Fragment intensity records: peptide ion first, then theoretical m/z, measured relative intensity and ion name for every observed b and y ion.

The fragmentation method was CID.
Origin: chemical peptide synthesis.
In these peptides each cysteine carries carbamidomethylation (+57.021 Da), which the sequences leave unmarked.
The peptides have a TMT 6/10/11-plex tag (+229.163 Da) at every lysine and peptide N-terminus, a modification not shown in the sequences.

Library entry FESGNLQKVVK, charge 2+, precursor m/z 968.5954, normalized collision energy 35
  376.276 <6216> = y1
  377.239 <1351> = b1
  475.344 <4595> = y2
  506.281 <4595> = b2
  574.413 <2433> = y3
  593.313 <1081> = b3
  643.932 <270> = y7²⁺
  650.335 <811> = b4
  672.442 <811> = y8²⁺
  681.893 <5405> = b8²⁺
  715.958 <4866> = y9²⁺
  731.427 <6484> = b9²⁺
  764.378 <2703> = b5
  780.961 <9458> = b10²⁺
  877.462 <2703> = b6
  931.670 <3784> = y4
  1005.520 <2703> = b7
  1059.729 <2162> = y5
  1172.813 <2162> = y6
  1286.856 <1081> = y7
  1343.877 <2703> = y8
  1362.778 <3242> = b8
  1430.910 <5674> = y9
  1461.847 <5947> = b9
  1559.952 <3784> = y10
  1560.915 <10000> = b10

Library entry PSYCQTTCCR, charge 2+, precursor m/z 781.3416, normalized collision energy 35
  327.223 <408> = b1
  335.150 <1224> = y2
  413.171 <408> = y6²⁺
  414.255 <4082> = b2
  493.186 <204> = y7²⁺
  495.180 <2041> = y3
  574.718 <204> = y8²⁺
  577.318 <5308> = b3
  596.228 <3877> = y4
  618.234 <408> = y9²⁺
  697.276 <4285> = y5
  737.349 <10000> = b4
  825.334 <3674> = y6
  865.408 <7549> = b5
  966.455 <7349> = b6
  985.365 <8774> = y7
  1067.503 <7549> = b7
  1148.428 <6123> = y8
  1227.534 <4490> = b8
  1235.460 <4285> = y9
  1387.564 <4285> = b9

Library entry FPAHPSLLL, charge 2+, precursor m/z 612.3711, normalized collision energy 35
  341.697 <1549> = b4²⁺
  377.239 <563> = b1
  390.224 <282> = b5²⁺
  433.740 <2113> = b6²⁺
  490.282 <7607> = b7²⁺
  542.355 <3804> = y5
  545.328 <1267> = b3
  546.824 <10000> = b8²⁺
  682.387 <8452> = b4
  847.504 <282> = y8

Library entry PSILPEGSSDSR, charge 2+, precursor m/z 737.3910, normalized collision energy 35
  262.151 <5806> = y2
  414.255 <1290> = b2
  527.339 <3225> = b3
  574.283 <161> = y11²⁺
  608.263 <3225> = y6
  640.423 <7256> = b4
  834.359 <4839> = y8
  866.518 <2742> = b6
  923.540 <161> = b7
  947.443 <2419> = y9
  1010.572 <484> = b8
  1060.527 <484> = y10
  1097.604 <323> = b9
  1147.559 <484> = y11
  1212.631 <10000> = b10
  1299.663 <645> = b11

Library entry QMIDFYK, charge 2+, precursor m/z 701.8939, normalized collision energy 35
  358.229 <3101> = b1
  376.276 <2000> = y1
  489.269 <3301> = b2
  539.339 <1801> = y2
  602.353 <2600> = b3
  686.407 <10000> = y3
  717.380 <9902> = b4
  801.434 <3999> = y4
  864.449 <1500> = b5
  914.518 <2500> = y5
  1027.512 <1100> = b6
  1045.559 <3799> = y6

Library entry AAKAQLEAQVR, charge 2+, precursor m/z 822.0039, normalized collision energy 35
  301.207 <555> = b1
  372.244 <555> = b2
  464.803 <555> = b5²⁺
  473.283 <10000> = y4
  521.345 <1111> = b6²⁺
  585.866 <2778> = b7²⁺
  602.326 <1666> = y5
  621.385 <2222> = b8²⁺
  636.385 <1111> = y9²⁺
  671.904 <5000> = y10²⁺
  685.414 <10000> = b9²⁺
  715.410 <2778> = y6
  729.502 <3889> = b3
  734.948 <6665> = b10²⁺
  800.539 <5000> = b4
  843.468 <1666> = y7
  914.505 <3889> = y8
  928.598 <2222> = b5
  1041.682 <1666> = b6
  1170.725 <8887> = b7
  1241.762 <1666> = b8
  1271.763 <1666> = y9
  1342.800 <1666> = y10
  1369.820 <2222> = b9
  1468.889 <6113> = b10